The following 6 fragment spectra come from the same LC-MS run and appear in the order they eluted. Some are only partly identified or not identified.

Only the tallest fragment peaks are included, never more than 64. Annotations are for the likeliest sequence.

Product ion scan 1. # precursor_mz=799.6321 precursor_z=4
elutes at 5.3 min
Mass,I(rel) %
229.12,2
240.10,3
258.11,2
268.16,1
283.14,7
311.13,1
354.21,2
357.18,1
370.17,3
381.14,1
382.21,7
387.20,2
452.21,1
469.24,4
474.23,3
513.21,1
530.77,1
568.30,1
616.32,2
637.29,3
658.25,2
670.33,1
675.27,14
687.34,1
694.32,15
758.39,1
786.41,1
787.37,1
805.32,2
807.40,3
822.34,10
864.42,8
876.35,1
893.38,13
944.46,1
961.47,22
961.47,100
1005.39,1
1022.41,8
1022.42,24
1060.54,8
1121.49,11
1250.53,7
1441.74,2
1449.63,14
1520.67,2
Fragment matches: 961.47 y9, 1022.42 b8, 694.32 y6, 1449.63 b12, 675.27 b5, 893.38 b7, 1121.49 b9, 822.34 b6, 1060.54 y10, 864.42 y8, 1250.53 b10, 283.14 internal PAN, 382.21 internal PANV, 807.40 y7, 474.23 y4, 370.17 a3, 240.10 internal EQ-H2O, 637.29 y5, 658.25 b5-NH3, 229.12 internal EV, 258.11 internal EQ, 1520.67 b13, 1441.74 y14, 387.20 y3, 805.32 b6-NH3, 357.18 internal VEQ, 381.14 b3-NH3, 1005.39 b8-NH3, 876.35 b7-NH3, 268.16 internal PGI, 530.77 y10(2+)
Match: [Carbamidomethyl]-NPENYFAEVEQAAFSPANVVPGIGYSPDR [0.65]; or NPE[Carbamidomethyl]NYFAEVEQAAFSPANVVPGIGYSPDR [0.05]
Neutral mass: 3194.499 Da

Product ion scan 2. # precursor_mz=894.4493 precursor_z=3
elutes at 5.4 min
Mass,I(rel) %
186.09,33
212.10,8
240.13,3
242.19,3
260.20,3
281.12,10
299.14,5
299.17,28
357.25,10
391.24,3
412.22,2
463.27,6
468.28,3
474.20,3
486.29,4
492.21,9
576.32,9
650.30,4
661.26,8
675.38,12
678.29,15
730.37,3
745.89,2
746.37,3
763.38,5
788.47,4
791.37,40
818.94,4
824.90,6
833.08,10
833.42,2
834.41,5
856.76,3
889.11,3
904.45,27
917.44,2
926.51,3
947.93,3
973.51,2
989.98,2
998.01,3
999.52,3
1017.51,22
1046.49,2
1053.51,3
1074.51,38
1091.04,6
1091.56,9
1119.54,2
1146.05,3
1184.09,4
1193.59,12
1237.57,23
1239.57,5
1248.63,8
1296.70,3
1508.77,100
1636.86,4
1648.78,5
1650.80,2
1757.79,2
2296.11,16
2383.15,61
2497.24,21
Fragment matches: 2383.15 y21, 186.09 b2, 299.17 b3, 2296.11 y20, 576.32 y10-NH3(2+), 1248.63 y22(2+), 1091.04 y19(2+), 260.20 y2, 242.19 y2-H2O, 746.37 y13-H2O(2+), 1146.05 b21(2+), 391.24 y3, 926.51 y8
Match: NALSDGANMLK[Carbamidomethyl]PDELEHLVADMLK [0.10]; or NALSDGANM[Carbamidomethyl]LKPDELEHLVADMLK [0.05]; or NALSDGANMLKPDELE[Carbamidomethyl]HLVADMLK [0.05]; or NALSDGANMLKPD[Carbamidomethyl]ELEHLVADMLK [0.05]
Neutral mass: 2680.326 Da

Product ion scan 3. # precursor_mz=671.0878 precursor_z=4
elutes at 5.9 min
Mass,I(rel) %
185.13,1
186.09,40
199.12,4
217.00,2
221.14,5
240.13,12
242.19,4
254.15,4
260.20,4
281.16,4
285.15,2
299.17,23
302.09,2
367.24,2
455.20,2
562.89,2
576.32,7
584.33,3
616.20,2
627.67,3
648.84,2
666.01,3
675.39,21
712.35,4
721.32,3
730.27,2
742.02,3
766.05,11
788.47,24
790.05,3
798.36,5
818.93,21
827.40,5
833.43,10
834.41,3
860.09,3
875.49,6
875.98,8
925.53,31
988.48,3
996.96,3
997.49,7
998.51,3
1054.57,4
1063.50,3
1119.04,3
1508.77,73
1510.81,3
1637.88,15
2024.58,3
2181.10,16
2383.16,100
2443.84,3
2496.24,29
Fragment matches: no ion series assigned
Match: unknown
Neutral mass: 2680.322 Da

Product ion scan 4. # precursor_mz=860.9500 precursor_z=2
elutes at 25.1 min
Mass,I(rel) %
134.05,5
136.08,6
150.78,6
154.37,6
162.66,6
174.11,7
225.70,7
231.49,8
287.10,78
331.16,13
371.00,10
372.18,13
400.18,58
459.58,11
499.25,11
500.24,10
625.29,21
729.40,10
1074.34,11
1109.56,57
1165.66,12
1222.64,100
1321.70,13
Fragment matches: 1222.64 y11, 287.10 b3, 400.18 b4, 1109.56 y10, 625.29 y5, 1321.70 y12, 331.16 y3, 372.18 a4, 499.25 b5
Match: DGNLVIGLSNIFFSN[Ammonia-loss]K [0.40]
Neutral mass: 1719.885 Da

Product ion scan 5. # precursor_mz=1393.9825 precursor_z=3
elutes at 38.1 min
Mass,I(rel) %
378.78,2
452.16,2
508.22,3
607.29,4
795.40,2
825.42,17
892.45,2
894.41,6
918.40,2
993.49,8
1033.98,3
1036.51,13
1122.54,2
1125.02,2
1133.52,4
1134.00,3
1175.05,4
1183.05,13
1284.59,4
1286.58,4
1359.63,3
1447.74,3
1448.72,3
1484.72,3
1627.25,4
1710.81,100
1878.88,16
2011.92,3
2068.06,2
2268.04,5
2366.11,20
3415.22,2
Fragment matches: 1710.81 y14, 825.42 b7, 1036.51 b9, 993.49 y8, 894.41 y7, 1284.59 y10, 607.29 y5, 508.22 y4, 2011.92 y33(2+), 1484.72 y12, 918.40 b15(2+)
Match: RDPQTNLPNHDM[Oxidation]VWDFWSNVPESLYQVTWVMSDR with an M+1 precursor [0.85]
Calculated monoisotopic mass: 4177.9051 Da
Intensity explained: 61%
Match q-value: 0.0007
Neutral mass: 4178.926 Da (M+1 peak)

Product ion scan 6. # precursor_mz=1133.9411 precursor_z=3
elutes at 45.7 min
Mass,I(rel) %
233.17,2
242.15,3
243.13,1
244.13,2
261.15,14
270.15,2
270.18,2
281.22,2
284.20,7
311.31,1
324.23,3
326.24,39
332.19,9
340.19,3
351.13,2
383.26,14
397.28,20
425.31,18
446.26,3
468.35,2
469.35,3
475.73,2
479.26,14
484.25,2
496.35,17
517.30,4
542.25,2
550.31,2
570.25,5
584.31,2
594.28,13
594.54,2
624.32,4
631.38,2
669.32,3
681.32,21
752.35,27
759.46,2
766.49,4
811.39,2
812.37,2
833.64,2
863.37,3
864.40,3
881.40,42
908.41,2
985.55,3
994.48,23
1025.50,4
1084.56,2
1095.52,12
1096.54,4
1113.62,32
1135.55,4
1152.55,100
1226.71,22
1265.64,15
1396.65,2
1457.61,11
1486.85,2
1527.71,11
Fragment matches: 1113.62 y11, 1226.71 y12, 570.25 b6-H2O, 517.30 y5, 985.55 y9, 669.32 b7-H2O, 446.26 y4, 1486.85 y14
Match: EQGSSVVLDSNISKEPLEFIIGANQIIAGLEK with an M+1 precursor [0.60]
Neutral mass: 3398.801 Da (M+1 peak)

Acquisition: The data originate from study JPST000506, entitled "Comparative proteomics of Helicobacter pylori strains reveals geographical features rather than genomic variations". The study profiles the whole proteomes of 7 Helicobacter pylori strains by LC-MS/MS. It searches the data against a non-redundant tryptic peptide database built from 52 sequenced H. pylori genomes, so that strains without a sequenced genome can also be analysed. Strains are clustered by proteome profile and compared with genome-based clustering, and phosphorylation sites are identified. The sample: organism: Helicobacter pylori. The protease here was trypsin.